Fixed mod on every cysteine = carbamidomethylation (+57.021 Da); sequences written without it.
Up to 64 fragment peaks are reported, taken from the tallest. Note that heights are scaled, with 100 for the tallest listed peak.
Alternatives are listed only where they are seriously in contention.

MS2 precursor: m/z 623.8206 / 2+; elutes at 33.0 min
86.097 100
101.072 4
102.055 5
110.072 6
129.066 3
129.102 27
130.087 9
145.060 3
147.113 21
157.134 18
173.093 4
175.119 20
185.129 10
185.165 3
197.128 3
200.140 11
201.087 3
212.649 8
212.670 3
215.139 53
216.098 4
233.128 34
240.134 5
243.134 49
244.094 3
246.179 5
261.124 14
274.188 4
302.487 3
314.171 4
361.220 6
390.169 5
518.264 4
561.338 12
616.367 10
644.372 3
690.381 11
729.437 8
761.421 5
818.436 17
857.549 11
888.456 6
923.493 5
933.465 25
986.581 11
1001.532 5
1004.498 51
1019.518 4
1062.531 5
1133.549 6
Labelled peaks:
175.119	y1 +R
818.436	y6
933.465	y7 +D
1062.531	y8 +E
1133.549	y9 +A
185.129	b2 +LA
314.171	b3 +E
157.134	a2
86.097	Imm-L/I
102.055	Imm-E
Putative IDs: {"LAEDRREAMR": "confident, 99%"}
Modifications: none
Formula: C49H87N19O17S
Error: +1.5 ppm
Bond coverage: 5 of 9
Source protein: SSD domain-containing protein (DC432_11445, A0A2T7WCJ6)
Measured neutral mass: 1245.627 Da
Stretches of unproven order: R5-M9

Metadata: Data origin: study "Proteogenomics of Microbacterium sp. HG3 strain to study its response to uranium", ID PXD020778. The sample material stems from Microbacterium sp. Digestion: trypsin. Acquired on Q Exactive HF.